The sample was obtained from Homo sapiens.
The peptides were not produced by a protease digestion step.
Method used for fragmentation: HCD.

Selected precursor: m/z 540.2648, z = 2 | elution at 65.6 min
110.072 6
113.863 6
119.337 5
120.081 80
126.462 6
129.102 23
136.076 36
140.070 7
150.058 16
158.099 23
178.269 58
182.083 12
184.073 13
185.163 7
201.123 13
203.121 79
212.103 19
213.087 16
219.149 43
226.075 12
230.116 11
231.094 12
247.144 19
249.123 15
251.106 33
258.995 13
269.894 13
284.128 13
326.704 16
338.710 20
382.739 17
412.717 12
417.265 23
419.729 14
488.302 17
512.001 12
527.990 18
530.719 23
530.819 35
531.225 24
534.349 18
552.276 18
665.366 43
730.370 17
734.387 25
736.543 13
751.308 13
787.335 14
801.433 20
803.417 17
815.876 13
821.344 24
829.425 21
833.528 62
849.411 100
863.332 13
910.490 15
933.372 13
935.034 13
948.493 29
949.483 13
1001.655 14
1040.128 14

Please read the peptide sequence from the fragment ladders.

The neutral mass calculated from the precursor m/z 540.2648 and charge 2+ is 1078.515 Da.

With water plus a proton (19.018) as the starting point, the y ladder from the C-terminus reads:
y1 150.058: +131.040 = M
y2 251.106: +101.048 = T
y 734.387: +483.281 = a gap, not read here
y 849.411: +115.024 = D
y 948.493: +99.082 = V
Remaining mass between the last y ion and MH+: 131.03 = M

b ions, from the N-terminus, starting at a proton (1.007):
b 730.370: +729.363 = a gap, not read here
b 829.425: +99.055 = V
MH+ - H2O - last b ion: 232.09 = a gap that could be M + T

From b 730.370, y 734.387 and the neutral mass: 384.23 = a gap, not read here

These steps get as far as MVD[gap 384.23]VTM, leaving the gaps open.

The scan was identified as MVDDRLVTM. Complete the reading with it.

- DRL: calculated 384.212, observed 384.23
The whole peptide comes to 1078.515 Da, against 1078.515 measured.

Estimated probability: 99%
Peak identities:
150.058 y1
203.121 a2
251.106 y2
730.370 b6
734.387 y6
801.433 a7
829.425 b7
849.411 y7
948.493 y8